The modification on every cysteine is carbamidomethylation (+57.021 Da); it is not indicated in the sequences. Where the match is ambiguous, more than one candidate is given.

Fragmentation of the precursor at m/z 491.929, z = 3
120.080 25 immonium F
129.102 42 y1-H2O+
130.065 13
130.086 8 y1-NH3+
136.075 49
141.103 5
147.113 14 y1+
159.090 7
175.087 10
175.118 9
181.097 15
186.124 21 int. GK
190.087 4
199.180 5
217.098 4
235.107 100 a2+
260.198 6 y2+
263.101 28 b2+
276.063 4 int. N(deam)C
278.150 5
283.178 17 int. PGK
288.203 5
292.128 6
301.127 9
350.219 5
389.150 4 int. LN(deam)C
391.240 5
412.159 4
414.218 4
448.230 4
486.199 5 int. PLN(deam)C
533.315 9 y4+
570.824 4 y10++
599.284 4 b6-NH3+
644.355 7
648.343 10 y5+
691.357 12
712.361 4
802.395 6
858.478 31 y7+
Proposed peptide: DFAPGKPLN(deam)CIIK
Posterior probability: 98%
Next best: nothing close
Chemical formula: C67H108N16O19S; Calculated mass: 1472.7697 Da; Intensity explained: 63%; Cleavages seen: 7 of 12; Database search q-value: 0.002; Order not shown by the fragments: D1-F2, P4-K6, P7-L8, C10-I11

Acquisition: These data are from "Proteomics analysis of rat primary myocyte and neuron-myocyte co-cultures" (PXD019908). Biological source: Rattus norvegicus. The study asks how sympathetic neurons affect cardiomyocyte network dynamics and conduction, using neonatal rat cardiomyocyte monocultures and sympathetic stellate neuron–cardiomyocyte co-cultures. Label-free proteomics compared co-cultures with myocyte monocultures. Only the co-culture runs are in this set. Protease: trypsin. Measured on Q Exactive.